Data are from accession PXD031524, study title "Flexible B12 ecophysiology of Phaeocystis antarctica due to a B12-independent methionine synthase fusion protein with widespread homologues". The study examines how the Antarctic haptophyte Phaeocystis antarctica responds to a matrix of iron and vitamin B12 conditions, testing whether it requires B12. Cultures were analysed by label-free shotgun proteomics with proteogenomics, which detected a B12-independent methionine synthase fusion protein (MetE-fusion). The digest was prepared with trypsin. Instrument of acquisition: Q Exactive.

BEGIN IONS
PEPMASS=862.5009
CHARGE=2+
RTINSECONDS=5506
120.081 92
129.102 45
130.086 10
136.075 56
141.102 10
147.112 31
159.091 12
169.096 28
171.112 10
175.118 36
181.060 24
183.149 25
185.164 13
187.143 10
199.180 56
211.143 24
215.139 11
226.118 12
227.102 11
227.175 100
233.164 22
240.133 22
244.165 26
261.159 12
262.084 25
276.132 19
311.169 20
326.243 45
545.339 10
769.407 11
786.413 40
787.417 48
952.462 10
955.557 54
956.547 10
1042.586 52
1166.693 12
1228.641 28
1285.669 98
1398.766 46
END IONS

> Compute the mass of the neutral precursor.
Neutral mass = 2 × (m/z − 1.00728) = 1722.987 Da.

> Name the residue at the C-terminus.
Arginine, symbol R.

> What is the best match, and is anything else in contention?
LLVLGGESPEAIIVASR (confidence 99%)

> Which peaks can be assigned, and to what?
175.118 y1
545.339 y5
955.557 y9
1042.586 y10
1228.641 y12
1285.669 y13
1398.766 y14
227.175 b2
326.243 b3
199.180 a2
171.112 internal-LG
227.102 internal-PE

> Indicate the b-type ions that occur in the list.
b2 and b3.

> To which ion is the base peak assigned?
That's b2 at m/z 227.175, in other words the first 2 residues (LL), charge 1+.